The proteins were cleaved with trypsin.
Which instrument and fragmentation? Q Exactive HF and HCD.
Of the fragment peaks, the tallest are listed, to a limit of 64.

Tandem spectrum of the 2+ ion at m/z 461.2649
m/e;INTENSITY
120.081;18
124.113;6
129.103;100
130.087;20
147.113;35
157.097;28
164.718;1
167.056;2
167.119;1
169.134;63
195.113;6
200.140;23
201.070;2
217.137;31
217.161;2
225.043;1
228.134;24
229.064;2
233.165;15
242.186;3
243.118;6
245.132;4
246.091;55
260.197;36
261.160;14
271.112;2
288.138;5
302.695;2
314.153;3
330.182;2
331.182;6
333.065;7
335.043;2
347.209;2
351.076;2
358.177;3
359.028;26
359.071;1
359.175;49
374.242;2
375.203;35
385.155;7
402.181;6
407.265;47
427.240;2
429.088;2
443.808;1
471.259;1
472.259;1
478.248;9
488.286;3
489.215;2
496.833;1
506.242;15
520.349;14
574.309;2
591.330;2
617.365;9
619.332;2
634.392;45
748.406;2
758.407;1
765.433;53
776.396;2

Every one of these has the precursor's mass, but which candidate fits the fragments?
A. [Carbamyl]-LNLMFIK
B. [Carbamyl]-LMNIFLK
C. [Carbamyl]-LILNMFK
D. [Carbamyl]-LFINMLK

It's B: [Carbamyl]-LMNIFLK.

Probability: 0.85
Identified fragments: 120.081 = F immonium, 129.103 = a1, 130.087 = y1-NH3, 147.113 = y1, 157.097 = b1, 200.140 = internal NI-CO, 228.134 = internal NI, 233.165 = internal IF-CO, 242.186 = y2-H2O, 246.091 = internal MN, 260.197 = y2, 261.160 = internal IF, 288.138 = b2, 359.175 = internal MNI, 374.242 = internal IFL, 375.203 = internal NIF, 385.155 = b3-NH3, 402.181 = b3, 407.265 = y3, 488.286 = internal NIFL, 506.242 = internal MNIF, 520.349 = y4, 617.365 = y5-NH3, 634.392 = y5, 748.406 = y6-NH3, 765.433 = y6